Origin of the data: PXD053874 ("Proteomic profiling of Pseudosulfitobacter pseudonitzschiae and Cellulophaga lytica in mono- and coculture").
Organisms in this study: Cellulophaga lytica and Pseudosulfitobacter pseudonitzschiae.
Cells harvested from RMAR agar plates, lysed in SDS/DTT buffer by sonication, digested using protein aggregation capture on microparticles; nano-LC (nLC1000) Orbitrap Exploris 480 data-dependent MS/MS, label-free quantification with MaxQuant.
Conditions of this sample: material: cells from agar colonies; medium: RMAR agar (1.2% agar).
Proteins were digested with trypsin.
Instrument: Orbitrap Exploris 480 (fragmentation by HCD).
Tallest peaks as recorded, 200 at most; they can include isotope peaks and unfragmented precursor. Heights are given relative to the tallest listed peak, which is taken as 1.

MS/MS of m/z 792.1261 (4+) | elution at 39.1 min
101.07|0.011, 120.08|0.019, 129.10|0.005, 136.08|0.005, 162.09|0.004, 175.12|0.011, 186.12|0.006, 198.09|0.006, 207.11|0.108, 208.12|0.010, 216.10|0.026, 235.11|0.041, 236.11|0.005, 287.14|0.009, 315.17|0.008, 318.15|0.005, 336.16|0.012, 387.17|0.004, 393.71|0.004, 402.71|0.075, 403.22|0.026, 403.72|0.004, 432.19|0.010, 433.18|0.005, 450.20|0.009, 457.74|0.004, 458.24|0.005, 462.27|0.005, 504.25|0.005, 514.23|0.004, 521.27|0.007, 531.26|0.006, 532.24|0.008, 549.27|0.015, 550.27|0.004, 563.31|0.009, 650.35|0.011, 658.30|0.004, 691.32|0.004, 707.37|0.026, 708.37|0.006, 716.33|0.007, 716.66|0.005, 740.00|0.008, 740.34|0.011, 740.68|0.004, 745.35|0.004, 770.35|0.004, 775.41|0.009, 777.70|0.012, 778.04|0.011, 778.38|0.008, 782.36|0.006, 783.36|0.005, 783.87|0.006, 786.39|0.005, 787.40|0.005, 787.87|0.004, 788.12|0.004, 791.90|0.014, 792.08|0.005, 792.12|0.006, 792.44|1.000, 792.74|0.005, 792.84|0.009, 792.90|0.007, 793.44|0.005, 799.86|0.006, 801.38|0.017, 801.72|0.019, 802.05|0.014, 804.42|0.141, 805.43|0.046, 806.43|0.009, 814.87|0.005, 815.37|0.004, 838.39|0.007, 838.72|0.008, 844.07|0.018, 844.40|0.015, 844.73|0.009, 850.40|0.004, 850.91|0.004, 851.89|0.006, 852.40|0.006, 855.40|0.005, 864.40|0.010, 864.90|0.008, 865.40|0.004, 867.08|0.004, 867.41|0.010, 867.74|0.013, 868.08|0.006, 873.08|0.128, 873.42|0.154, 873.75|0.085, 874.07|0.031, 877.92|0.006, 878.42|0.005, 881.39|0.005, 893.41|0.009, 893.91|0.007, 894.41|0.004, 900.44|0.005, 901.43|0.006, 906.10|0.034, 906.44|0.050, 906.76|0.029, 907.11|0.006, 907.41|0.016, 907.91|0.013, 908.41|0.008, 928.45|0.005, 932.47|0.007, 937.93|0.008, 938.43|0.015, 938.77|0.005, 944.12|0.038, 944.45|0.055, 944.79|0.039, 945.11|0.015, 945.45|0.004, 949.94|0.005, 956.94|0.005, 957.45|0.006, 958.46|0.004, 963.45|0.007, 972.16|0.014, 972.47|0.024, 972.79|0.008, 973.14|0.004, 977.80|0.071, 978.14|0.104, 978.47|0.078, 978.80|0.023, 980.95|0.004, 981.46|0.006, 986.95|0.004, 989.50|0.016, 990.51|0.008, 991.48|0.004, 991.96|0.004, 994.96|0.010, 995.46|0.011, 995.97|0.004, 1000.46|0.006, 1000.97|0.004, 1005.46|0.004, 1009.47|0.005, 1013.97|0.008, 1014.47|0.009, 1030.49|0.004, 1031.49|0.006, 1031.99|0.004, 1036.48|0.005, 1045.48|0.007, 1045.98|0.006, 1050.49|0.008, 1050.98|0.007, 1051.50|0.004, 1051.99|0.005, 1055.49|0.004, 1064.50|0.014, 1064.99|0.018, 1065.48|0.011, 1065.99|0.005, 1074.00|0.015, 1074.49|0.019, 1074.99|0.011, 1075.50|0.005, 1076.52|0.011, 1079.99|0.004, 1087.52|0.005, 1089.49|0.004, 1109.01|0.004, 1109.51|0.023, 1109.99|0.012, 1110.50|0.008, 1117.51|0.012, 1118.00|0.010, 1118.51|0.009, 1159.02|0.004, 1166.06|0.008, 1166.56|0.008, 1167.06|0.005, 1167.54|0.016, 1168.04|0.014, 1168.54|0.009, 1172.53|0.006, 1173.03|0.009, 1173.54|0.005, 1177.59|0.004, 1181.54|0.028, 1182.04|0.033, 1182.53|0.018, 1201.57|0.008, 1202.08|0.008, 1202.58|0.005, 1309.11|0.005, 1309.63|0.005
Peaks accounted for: nothing assigned
Call: no peptide assigned
Observed mass: 3164.475 Da